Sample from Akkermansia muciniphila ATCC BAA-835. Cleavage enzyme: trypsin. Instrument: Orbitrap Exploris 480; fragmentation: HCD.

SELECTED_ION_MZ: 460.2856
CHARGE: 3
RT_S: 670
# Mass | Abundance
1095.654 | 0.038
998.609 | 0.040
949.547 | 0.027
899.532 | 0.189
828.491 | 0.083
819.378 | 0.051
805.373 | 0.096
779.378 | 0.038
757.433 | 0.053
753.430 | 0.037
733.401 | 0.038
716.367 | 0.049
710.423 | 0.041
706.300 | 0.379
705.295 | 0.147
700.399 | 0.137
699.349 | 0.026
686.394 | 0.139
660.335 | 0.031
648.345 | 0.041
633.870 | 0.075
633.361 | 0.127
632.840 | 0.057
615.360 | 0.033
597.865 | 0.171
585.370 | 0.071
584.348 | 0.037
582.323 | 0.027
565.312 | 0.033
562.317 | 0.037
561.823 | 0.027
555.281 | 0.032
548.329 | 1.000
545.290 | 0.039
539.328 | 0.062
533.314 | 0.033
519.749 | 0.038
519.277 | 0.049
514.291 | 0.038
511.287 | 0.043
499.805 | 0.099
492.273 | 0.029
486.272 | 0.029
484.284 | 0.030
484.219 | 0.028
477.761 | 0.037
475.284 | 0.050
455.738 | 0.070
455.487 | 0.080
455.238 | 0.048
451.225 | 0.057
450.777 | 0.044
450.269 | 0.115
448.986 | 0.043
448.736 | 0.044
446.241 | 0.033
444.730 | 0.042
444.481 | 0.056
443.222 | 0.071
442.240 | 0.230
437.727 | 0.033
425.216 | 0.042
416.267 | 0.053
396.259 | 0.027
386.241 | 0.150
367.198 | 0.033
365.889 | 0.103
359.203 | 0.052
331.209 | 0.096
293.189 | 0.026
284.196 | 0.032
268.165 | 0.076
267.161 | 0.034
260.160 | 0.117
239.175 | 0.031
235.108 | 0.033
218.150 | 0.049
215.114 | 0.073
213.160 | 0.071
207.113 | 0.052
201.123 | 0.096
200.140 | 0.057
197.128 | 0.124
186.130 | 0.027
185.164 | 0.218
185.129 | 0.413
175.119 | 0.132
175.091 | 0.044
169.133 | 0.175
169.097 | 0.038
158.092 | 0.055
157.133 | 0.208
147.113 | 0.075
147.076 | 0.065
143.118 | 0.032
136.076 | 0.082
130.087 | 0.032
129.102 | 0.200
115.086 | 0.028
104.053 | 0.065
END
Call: LAVPVAKDAKPAAK
How sure: secure
Modified residues: none
Molecular formula: C63H111N17O17
Share of listed intensity explained: 44%
Neutral mass: 1377.835 Da
Interpreted peaks:
ion	m/z
y(1)-H2O	129.102
y(1)-NH3	130.087
y(1)	147.113
a(2)	157.133
b(2)	185.129
b(2) 13C	186.130
y(2)-H2O	200.140
y(2)-NH3	201.123
y(2)	218.150
int AVP	268.165
b(3)	284.196
y(6)++	293.189
y(11)+++	365.889
y(4)	386.241
int PVAK	396.259
y(9)++	450.269
y(10)++	499.805
int PVAKD	511.287
y(11)-H2O++	539.328
y(11)++	548.329
int PVAKDA	582.323
y(6)	585.370
y(12)++	597.865
y(7)	700.399
y(8)	828.491
y(9)	899.532
y(10)	998.609
y(11)	1095.654